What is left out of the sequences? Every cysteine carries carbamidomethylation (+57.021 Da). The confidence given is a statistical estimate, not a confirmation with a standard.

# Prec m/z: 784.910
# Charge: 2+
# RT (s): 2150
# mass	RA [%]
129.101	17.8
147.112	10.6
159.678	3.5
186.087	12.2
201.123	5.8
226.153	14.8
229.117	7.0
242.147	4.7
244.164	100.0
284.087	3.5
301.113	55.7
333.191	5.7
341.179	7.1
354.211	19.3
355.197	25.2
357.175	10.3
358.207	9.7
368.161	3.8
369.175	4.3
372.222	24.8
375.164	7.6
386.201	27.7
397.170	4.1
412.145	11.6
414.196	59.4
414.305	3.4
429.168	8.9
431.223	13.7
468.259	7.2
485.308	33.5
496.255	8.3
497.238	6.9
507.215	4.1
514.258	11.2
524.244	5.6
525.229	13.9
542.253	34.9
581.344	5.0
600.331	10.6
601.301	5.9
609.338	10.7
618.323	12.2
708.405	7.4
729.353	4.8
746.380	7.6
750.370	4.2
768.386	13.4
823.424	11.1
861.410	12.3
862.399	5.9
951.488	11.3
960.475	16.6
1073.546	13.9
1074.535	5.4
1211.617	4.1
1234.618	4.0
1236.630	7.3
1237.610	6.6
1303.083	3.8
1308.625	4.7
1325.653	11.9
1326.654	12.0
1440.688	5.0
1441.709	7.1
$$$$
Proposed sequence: KGFYIVDQPYNPK, probability 0.99
Modified residues: none
Chemical formula: C75H109N17O20
Bonds covered: 10 of 12
Taxon: Caenorhabditis elegans
Order not shown by the fragments: G2-F3, P9-Y10
Peak assignments: y1 at 147.11; y2 at 244.16; y3 at 358.21; y5 at 618.32; y6 at 746.38; y7 at 861.41; y8 at 960.48; y9 at 1073.55; y10 at 1236.63; y12 at 1440.69; b3 at 333.19; b4 at 496.26; b5 at 609.34; b6 at 708.41; b7 at 823.42; b8 at 951.49; b10 at 1211.62; b11 at 1325.65; y1-H2O at 129.10; y2-H2O at 226.15; y3-NH3 at 341.18; y5-NH3 at 601.30; y6-NH3 at 729.35; b11-NH3 at 1308.63; a4 at 468.26; a5 at 581.34; int GFY at 368.16; int PYN at 375.16; b11 M+1 at 1326.65

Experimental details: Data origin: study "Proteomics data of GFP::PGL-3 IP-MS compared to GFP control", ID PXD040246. Taxon: Caenorhabditis elegans. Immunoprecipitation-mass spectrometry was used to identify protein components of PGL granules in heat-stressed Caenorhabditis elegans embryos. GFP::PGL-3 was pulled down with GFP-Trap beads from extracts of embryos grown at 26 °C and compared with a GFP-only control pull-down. For digestion, trypsin was used. Mass spectrometer Orbitrap Exploris 480, fragmentation HCD.